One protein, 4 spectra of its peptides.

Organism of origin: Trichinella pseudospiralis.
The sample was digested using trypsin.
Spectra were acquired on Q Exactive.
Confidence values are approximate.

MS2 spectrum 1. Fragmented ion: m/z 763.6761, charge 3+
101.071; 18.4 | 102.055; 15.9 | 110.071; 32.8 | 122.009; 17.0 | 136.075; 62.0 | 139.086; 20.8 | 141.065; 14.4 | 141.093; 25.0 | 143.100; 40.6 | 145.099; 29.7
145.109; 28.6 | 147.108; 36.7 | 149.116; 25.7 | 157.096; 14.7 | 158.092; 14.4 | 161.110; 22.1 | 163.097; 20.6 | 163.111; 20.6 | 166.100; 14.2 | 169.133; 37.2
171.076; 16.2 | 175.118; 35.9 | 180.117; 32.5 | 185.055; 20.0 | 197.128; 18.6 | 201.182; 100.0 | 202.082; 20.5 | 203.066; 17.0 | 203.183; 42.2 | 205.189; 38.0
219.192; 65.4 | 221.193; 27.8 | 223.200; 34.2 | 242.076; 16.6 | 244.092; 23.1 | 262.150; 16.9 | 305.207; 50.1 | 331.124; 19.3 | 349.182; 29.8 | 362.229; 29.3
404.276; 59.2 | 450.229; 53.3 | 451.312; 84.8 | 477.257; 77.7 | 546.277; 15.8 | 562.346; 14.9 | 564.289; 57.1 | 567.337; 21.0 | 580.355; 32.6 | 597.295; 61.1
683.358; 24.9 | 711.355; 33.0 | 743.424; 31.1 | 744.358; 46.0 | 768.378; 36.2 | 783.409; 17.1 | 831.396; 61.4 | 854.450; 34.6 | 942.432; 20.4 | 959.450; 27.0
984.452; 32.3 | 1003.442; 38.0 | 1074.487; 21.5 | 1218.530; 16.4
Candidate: (itraq8)-GDSFGTDSGSDQSFFTSSR
How sure: 99%
Marked peaks: 101.071: Q immonium; 158.092: y1-NH3; 175.118: y1; 262.150: y2; 331.124: int SDQ; 349.182: y3; 362.229: b1; 450.229: y4; 477.257: b2; 546.277: b3-H2O; 564.289: b3; 597.295: y5; 683.358: a4; 711.355: b4; 744.358: y6; 768.378: b5; 831.396: y7; 942.432: y8-NH3; 959.450: y8; 984.452: b7; 1074.487: y9; 1218.530: y11

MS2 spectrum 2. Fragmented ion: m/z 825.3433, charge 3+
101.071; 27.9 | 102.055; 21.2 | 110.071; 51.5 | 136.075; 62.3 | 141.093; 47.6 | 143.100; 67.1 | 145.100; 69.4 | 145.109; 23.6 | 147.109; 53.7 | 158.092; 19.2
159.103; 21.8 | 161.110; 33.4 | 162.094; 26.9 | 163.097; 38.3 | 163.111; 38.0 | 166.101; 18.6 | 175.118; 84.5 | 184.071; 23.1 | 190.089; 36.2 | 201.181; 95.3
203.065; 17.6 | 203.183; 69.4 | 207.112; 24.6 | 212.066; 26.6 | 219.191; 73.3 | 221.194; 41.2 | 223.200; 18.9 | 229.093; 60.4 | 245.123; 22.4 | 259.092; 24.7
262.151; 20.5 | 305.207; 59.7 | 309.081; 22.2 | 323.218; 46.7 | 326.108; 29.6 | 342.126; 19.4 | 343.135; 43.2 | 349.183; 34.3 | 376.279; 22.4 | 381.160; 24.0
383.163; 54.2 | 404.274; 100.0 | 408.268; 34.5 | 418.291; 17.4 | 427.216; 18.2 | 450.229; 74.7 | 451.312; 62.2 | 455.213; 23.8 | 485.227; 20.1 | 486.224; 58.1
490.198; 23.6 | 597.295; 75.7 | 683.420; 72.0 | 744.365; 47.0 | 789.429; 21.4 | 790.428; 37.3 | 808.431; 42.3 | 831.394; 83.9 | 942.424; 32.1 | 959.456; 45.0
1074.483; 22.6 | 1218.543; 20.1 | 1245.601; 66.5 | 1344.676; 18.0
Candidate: NNNFGDSFGTDSGSDQSFFTSSR
How sure: 99%
Marked peaks: 101.071: Q immonium; 158.092: y1-NH3; 175.118: y1; 212.066: b2-NH3; 229.093: b2; 245.123: y2-NH3; 262.151: y2; 326.108: b3-NH3; 343.135: b3; 349.183: y3; 450.229: y4; 490.198: b4; 597.295: y5; 744.365: y6; 831.394: y7; 942.424: y8-NH3; 959.456: y8; 1074.483: y9; 1218.543: y11

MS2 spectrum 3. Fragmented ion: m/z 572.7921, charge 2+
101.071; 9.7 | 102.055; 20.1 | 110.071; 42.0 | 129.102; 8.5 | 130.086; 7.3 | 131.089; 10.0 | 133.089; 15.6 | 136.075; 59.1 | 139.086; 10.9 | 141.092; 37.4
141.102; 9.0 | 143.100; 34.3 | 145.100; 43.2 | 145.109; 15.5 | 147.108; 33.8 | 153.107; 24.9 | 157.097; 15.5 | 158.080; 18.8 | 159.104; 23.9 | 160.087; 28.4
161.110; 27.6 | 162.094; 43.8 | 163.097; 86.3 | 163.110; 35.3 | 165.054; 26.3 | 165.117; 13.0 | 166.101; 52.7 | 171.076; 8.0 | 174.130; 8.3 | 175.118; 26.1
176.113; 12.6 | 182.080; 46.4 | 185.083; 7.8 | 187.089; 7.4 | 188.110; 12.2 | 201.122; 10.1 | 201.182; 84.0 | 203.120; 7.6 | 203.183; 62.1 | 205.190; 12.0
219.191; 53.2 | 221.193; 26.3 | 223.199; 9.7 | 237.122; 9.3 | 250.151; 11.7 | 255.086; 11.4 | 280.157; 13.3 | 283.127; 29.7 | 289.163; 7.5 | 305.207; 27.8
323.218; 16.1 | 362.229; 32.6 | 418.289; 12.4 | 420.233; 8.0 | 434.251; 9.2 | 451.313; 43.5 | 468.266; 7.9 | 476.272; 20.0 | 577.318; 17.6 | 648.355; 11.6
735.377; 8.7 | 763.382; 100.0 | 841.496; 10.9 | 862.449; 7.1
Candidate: (itraq8)-GNTADVTY
How sure: 99%
Marked peaks: 136.075: Y immonium; 182.080: y1; 283.127: y2; 305.207: intact tag; 362.229: b1; 476.272: b2; 577.318: b3; 648.355: b4; 763.382: b5; 862.449: b6

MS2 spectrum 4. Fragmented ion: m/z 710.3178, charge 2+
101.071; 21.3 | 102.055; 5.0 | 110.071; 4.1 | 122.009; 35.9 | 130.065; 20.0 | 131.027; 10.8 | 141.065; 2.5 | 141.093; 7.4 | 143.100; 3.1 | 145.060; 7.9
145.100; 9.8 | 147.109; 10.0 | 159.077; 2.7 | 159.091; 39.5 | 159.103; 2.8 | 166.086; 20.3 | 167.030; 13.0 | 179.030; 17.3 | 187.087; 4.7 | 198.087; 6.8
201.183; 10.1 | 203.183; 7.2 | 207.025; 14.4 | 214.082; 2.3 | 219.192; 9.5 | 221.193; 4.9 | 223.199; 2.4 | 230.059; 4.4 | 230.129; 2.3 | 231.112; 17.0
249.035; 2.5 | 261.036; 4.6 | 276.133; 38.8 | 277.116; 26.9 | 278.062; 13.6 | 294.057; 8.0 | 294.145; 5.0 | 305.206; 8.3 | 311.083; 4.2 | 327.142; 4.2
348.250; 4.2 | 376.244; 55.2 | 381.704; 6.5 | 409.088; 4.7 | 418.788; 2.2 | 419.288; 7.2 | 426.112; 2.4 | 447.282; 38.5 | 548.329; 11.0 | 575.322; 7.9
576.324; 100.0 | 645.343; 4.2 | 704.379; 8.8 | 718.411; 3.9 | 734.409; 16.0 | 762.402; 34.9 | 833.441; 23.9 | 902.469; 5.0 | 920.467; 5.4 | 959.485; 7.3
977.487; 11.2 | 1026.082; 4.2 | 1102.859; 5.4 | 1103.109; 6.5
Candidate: (itraq8)-AAEWASGC(mmts)QF
How sure: 99%
Marked peaks: 101.071: Q immonium; 102.055: E immonium; 145.060: int SG; 159.091: W immonium; 166.086: y1; 179.030: int GC(mmts)-CO; 207.025: int GC(mmts); 276.133: y2-H2O; 277.116: y2-NH3; 278.062: int C(mmts)Q; 294.057: int SGC(mmts); 294.145: y2; 348.250: a1; 376.244: b1; 419.288: a2; 426.112: y3-NH3; 447.282: b2; 548.329: a3; 576.324: b3; 734.409: a4; 762.402: b4; 833.441: b5; 902.469: b6-H2O; 920.467: b6; 959.485: b7-H2O; 977.487: b7

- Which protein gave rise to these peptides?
  GLIPR1-like protein 1 (GLIPR1L1, A0A0V1ECP8).

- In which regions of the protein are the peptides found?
  NNNFGDSFGTDSGSDQSFFTSSR (111-133), GDSFGTDSGSDQSFFTSSR (115-133), GNTADVTY (160-167), AAEWASGCQF (230-239).

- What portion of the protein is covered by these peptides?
  9% of the sequence (41 out of 448 residues).